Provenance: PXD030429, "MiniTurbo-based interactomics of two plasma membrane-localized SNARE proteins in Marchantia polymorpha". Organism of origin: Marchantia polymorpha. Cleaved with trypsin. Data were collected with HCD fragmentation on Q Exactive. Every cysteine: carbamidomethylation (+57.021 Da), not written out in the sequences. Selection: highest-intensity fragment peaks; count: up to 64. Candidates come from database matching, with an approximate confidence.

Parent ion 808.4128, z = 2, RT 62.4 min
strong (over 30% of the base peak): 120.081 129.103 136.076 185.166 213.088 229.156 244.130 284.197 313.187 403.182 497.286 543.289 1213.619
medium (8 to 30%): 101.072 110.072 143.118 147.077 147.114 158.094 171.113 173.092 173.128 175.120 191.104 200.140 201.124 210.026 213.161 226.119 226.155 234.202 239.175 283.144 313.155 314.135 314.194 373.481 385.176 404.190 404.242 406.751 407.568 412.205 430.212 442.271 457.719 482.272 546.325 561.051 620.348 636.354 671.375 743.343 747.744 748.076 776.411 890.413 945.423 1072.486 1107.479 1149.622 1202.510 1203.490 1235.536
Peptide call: DKWLKPGGAM(+15.99)LPDTA (60%)
Measured neutral mass: 1614.811 Da
Identified fragments:
* 403.182 = y4
* 244.130 = b2
* 1213.619 = b11
* 543.289 = b4
* 945.423 = y10
* 385.176 = y4-H2O
* 776.411 = parent-CH4SO(2+)
* 314.135 = int PDT
* 430.212 = b3
* 671.375 = b5
* 173.092 = y2-H2O
* 226.119 = b2-H2O
* 191.104 = y2
* 412.205 = b3-H2O